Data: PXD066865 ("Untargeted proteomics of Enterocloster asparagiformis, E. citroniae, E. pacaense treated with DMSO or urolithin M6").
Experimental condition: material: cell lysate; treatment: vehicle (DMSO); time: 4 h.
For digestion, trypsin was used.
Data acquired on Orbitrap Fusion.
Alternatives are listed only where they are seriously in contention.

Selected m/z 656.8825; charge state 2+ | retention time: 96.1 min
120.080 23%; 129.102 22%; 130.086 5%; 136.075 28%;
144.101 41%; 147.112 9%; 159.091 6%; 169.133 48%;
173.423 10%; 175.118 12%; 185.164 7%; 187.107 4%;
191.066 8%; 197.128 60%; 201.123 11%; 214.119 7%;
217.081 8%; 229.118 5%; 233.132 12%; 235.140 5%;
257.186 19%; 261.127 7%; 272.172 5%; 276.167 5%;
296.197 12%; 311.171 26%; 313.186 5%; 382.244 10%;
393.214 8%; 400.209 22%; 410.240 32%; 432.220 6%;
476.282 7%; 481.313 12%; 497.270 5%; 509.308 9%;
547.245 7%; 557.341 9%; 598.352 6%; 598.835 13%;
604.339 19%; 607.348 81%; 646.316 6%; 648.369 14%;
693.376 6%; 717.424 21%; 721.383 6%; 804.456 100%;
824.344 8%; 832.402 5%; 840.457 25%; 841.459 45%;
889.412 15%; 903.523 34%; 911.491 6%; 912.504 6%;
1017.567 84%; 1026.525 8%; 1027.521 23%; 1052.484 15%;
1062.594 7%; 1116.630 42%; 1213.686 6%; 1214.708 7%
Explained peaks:
| m/z | ion |
|---|---|
| 175.118 | y1 +R |
| 276.167 | y2 +T |
| 476.282 | y4 +SL |
| 604.339 | y5 +Q |
| 717.424 | y6 +L |
| 804.456 | y7 +S |
| 903.523 | y8 +V |
| 1017.567 | y9 +N |
| 1116.630 | y10 +V |
| 1213.686 | y11 +P |
| 607.348 | y11^2 |
| 197.128 | b2 +VP |
| 296.197 | b3 +V |
| 410.240 | b4 +N |
| 509.308 | b5 +V |
| 598.835 | y11-NH3^2 |
| 393.214 | b4-NH3 |
| 169.133 | a2 |
| 382.244 | a4 |
| 481.313 | a5 |
| 648.369 | prec-NH3^2 |
| 187.107 | internal VS |
| 201.123 | internal SL |
| 214.119 | internal VN |
| 311.171 | internal PVN |
| 313.186 | internal VNV |
| 497.270 | internal PVNVS |
Peptide matches:
#1 VPVNVSLQSLTR (0.99)
Chemical formula: C57H101N17O18; Theoretical neutral mass: 1311.7510 Da; Intensity explained: 60%; Cleavages seen: 10 of 11; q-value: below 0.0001; Taxon: [Clostridium] asparagiforme; Residues whose order the peaks leave open: S9-L10